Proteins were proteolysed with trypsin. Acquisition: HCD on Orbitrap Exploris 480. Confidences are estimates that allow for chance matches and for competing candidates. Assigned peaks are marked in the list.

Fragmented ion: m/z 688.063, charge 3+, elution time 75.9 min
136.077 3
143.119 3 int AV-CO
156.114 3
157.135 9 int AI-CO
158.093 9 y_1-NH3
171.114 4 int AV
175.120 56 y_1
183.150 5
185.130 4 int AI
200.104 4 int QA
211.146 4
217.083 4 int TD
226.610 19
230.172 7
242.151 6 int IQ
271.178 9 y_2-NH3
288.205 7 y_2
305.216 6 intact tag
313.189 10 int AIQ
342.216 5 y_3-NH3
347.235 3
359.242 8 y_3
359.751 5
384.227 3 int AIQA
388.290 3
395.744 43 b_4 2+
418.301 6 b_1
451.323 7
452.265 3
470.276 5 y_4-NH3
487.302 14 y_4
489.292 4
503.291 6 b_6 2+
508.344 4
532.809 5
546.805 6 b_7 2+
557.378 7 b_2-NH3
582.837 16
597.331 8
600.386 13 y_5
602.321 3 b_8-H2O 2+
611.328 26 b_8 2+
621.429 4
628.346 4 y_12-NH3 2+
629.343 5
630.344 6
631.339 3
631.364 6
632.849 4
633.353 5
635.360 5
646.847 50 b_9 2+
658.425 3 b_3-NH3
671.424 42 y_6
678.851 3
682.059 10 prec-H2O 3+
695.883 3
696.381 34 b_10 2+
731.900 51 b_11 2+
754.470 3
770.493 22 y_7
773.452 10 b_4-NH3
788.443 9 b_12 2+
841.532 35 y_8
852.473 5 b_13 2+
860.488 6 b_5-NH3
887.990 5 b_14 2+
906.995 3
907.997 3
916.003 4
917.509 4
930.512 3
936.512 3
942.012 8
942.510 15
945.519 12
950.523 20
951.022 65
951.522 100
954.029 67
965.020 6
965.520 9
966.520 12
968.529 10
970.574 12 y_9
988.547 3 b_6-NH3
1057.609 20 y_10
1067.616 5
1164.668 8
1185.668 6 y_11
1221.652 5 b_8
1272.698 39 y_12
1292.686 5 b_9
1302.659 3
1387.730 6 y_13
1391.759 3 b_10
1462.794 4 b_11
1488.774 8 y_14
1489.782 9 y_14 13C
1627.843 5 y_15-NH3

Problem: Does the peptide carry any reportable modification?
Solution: Yes, modified as follows: a TMTpro tag on the N-terminus.

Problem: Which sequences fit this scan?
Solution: [+304.2071]-LRTDSQSEAVAIQAIR
Confidence: 0.99

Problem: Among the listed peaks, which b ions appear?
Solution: b1, b4, b6, b7, b8, b9, b10, b11, b12, b13 and b14.

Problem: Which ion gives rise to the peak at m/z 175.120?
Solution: The signal at m/z 175.120 corresponds to y_1, namely the last residue (R), charge 1+.

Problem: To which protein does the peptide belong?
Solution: Arf-GAP with GTPase, ANK repeat and PH domain-containing protein 2 (Agap2, Q3UHD9), residues 917 to 932.